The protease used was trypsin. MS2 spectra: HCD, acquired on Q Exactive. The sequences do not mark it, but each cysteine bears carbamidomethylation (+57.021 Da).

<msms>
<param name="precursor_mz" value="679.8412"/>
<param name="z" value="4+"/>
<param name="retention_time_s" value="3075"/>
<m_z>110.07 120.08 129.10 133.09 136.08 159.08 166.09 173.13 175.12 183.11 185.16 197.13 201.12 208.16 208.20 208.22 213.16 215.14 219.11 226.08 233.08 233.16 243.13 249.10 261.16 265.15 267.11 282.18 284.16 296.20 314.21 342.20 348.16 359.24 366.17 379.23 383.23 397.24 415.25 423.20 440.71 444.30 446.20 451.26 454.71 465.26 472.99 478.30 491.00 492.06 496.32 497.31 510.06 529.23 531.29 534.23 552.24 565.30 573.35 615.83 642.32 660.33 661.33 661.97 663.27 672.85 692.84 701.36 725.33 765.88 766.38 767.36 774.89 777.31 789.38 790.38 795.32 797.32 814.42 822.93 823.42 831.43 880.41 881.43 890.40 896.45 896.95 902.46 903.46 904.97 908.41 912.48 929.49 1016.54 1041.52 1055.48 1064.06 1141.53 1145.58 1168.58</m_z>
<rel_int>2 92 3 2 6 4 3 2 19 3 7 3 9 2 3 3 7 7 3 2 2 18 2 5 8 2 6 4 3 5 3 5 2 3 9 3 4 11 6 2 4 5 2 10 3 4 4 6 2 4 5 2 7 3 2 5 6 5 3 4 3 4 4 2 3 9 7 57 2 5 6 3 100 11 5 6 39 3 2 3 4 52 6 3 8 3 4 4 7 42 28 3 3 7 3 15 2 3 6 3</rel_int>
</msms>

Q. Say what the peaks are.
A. 175.12 = y1; 444.30 = y3; 573.35 = y4; 465.26 = y7^2; 565.30 = y9^2; 615.83 = y10^2; 672.85 = y11^2; 701.36 = y12^2; 774.89 = y13^2; 831.43 = y14^2; 904.97 = y15^2; 267.11 = b2; 366.17 = b3; 423.20 = b4; 552.24 = b5; 795.32 = b7; 908.41 = b8; 454.71 = b8^2; 1055.48 = b9; 912.48 = y7-NH3; 1041.52 = y8-NH3; 692.84 = y12-NH3^2; 765.88 = y13-H2O^2; 766.38 = y13-NH3^2; 896.45 = y15-NH3^2; 249.10 = b2-H2O; 348.16 = b3-H2O; 534.23 = b5-H2O; 663.27 = b6-H2O; 777.31 = b7-H2O; 890.40 = b8-H2O; 446.20 = b8-NH3^2; 880.41 = a8; 215.14 = internal EL-CO; 233.16 = internal IF-CO; 243.13 = internal EL; 261.16 = internal IF; 110.07 = immonium H; 120.08 = immonium F; 896.95 = y15-NH3^2 13C

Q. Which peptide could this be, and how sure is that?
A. EHVGEENIFIFGNTAEQVEELRR [99%]

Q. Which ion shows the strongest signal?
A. m/z 774.89 is y13^2: the last 13 residues (FGNTAEQVEELRR), charge 2+.